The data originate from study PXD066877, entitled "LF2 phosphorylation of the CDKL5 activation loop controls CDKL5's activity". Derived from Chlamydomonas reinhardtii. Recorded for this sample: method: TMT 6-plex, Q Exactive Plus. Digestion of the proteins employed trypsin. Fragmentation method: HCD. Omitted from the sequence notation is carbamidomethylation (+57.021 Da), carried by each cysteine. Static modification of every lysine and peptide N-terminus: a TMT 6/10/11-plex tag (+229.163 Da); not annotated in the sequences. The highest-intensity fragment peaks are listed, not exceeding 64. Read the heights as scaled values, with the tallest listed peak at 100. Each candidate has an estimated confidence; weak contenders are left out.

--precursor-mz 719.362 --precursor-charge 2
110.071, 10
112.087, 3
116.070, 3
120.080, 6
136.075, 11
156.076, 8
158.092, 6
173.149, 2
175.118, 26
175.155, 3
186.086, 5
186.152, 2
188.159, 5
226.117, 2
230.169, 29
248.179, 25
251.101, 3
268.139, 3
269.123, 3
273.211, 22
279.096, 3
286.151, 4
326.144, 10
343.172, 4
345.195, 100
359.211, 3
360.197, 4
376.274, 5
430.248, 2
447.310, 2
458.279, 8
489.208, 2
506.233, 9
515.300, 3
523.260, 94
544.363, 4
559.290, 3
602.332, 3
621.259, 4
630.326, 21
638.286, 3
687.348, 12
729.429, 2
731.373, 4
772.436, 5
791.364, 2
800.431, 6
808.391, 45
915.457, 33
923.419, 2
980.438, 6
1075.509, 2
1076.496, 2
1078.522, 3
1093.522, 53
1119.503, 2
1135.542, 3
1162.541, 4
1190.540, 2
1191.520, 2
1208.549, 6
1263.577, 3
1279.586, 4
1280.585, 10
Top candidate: N(+0.98)LGDGIDYGQR, probability 0.99
Mods: deamidation on N1 | Calculated monoisotopic mass: 1436.7099 Da | Backbone bonds with an ion: 10 of 10 | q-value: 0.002 | Protein's organism: Chlamydomonas reinhardtii | Observed mass: 1436.709 Da
Ions assigned:
345.195,b1
523.260,y4
1093.522,y10
808.391,y7
915.457,b7
230.169,cleaved tag
175.118,y1
630.326,b4
687.348,b5
136.075,imm Y
506.233,y4-NH3
458.279,b2
980.438,y9
800.431,b6
158.092,y1-NH3
772.436,a6
186.086,int. GQ
360.197,y3
343.172,y3-NH3
286.151,y2-NH3
621.259,y5-NH3
602.332,a4
112.087,imm R-NH3
638.286,y5
1135.542,b9
515.300,b3
1078.522,b8
251.101,int. DY-CO
279.096,int. DY
1075.509,y10-H2O
791.364,y7-NH3
923.419,y8
1076.496,y10-NH3